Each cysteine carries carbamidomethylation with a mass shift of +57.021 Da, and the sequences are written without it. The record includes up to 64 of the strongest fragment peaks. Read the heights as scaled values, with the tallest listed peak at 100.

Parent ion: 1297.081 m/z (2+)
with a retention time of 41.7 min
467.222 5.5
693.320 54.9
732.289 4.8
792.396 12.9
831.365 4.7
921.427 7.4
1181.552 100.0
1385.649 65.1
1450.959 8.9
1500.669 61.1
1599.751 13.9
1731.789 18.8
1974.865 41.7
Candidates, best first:
  YVGGIEEDMVDGFPYEVPEEYR | 0.90
Modifications: none; Chemical formula: C117H165N25O40S; Backbone bonds with an ion: 9 of 21; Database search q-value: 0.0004; Precursor neutral mass: 2592.147 Da
Interpreted peaks: y3 (467.22) | y5 (693.32) | y6 (792.40) | y7 (921.43) | y9 (1181.55) | y11 (1385.65) | y12 (1500.67) | y13 (1599.75) | y16 (1974.87)

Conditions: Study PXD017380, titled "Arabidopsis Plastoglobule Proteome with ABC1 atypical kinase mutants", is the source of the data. Sample: Arabidopsis thaliana. Protease used: trypsin. Mass spectrometer used: Q Exactive.